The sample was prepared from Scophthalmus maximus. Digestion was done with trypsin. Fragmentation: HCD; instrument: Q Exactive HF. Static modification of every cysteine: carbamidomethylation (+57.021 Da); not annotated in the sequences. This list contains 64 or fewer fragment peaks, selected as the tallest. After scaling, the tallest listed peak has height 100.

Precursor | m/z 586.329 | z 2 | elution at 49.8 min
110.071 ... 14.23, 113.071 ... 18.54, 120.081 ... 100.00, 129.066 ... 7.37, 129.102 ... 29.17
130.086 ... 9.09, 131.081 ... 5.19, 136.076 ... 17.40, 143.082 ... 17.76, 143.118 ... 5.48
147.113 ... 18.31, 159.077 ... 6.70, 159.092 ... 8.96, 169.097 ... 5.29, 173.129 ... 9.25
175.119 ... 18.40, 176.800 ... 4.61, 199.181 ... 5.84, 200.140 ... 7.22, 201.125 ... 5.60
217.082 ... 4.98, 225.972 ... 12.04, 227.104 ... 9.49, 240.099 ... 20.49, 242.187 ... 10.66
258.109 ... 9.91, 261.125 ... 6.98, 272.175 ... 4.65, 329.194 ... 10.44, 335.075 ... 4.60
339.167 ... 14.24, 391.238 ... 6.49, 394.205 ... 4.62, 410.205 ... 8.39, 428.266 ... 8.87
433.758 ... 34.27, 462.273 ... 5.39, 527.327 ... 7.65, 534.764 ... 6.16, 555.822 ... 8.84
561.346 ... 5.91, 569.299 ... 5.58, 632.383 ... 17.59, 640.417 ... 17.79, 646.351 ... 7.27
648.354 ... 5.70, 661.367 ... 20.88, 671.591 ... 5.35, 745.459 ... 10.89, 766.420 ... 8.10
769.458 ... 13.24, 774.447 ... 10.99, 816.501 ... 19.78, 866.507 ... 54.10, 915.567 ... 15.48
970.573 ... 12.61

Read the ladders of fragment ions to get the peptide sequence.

Precursor m/z = 586.329, charge = 2+, neutral mass = 1170.643 Da.

Stepping through the y ions from the C-terminus, beginning from water plus a proton (19.018):
y1 175.119: +156.101 = R
y2 272.175: +97.056 = P
y3 329.194: +57.019 = G
y4 428.266: +99.072 = V
y5 527.327: +99.061 = V
y6 640.417: +113.090 = L/I
y7 769.458: +129.041 = E
y8 866.507: +97.049 = P
Spacing between the final y ion and MH+: 305.14 = a gap (residues unknown)

Reading, N- to C-terminus: <gap 305.14>PELVVGPR (unresolved stretches are given as masses). L stands for leucine or isoleucine, which have the same mass.

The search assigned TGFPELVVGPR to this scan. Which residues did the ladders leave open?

TGF accounts for the 305.14 gap (calc. 305.138).
Peptide mass: 1170.640 Da (calculated).

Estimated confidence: 0.99
Annotated peaks: 175.119 y1; 272.175 y2; 329.194 y3; 428.266 y4; 527.327 y5; 640.417 y6; 769.458 y7; 866.507 y8; 433.758 y8++; 159.077 b2; 131.081 a2; 120.081 F immonium
Probably mixed in: EQVALAVAMIK/2 at m/z 586.84, with 147.113 y1; 258.109 b2; 391.238 y3; 462.273 y4; 561.346 y5; 632.383 y6; 816.501 y8; 915.567 y9